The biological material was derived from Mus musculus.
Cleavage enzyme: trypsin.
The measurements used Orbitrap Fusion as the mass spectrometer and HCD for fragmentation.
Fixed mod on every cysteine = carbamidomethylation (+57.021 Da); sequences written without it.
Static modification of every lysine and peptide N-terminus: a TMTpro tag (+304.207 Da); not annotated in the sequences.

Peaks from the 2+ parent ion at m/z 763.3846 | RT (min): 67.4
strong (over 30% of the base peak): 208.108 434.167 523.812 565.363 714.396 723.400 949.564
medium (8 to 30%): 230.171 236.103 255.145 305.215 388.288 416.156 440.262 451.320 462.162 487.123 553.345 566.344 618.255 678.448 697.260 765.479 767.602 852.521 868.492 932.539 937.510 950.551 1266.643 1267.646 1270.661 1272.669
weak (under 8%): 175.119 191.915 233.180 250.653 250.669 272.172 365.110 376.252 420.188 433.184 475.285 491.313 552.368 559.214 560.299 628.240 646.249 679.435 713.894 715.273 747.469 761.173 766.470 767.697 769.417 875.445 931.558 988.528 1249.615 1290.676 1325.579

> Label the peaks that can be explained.
y1 +R 175.119, y2 +P 272.172, y4 +PA 440.262, y5 +L 553.345, y7 +SE 769.417, y8 +V 868.492, b1 +A 376.252, y2-NH3 255.145, y9-H3PO4 937.510, b3-H3PO4 560.299, b6-H3PO4 875.445, b7-H3PO4 988.528, precursor-H3PO4²⁺ 714.396, whole tag 305.215

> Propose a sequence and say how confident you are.
ADS[Phospho]VSELPAPR
Assignment confidence: secure, 99%